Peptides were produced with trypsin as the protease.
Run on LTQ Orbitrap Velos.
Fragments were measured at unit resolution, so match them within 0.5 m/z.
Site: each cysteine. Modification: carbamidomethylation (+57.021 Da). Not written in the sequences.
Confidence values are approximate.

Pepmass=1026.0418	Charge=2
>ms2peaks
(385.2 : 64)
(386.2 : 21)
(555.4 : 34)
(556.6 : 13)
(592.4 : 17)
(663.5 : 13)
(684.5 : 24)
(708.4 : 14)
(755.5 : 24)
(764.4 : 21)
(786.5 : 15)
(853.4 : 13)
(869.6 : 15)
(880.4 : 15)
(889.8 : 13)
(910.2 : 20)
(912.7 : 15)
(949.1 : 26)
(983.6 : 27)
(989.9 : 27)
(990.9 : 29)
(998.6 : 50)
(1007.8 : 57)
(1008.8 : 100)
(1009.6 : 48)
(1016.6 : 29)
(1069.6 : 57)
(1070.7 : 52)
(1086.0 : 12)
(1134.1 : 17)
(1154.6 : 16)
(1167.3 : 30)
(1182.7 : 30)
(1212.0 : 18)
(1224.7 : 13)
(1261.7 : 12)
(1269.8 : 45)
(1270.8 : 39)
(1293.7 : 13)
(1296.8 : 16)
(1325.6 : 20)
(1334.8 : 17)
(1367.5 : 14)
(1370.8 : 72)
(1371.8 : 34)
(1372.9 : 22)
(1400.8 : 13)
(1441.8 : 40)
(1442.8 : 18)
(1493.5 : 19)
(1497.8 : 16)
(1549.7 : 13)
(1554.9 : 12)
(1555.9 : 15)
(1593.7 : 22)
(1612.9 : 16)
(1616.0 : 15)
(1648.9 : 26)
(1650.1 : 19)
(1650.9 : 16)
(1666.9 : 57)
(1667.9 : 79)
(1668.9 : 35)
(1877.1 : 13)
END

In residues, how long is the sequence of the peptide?
Length: 21 residues.

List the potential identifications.
VGPEGGLATSLANEAEGIPLR
Assignment confidence: 99%
Close rivals: none in contention

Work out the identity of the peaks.
385.2 y3
555.4 y5
684.5 y6
755.5 y7
998.6 y9
1069.6 y10
1182.7 y11
1269.8 y12
1370.8 y13
1441.8 y14
1554.9 y15
869.6 b10
1296.8 b14
1666.9 b18
1877.1 b20
592.4 b7-H2O
663.5 b8-H2O
764.4 b9-H2O
1648.9 b18-H2O
386.2 y3 isotope
556.6 y5 isotope
1270.8 y12 isotope
1371.8 y13 isotope
1442.8 y14 isotope
1555.9 y15 isotope
1650.1 b18-H2O isotope

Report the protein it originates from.
Strictosidine synthase 3-like (D5086_0000326100, A0A4U5LSN6), residues 157 to 177.

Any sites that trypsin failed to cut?
Missed sites: 0.

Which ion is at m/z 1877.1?
The m/z 1877.1 peak is b20, meaning the first 20 residues (VGPEGGLATSLANEAEGIPL), charge 1+.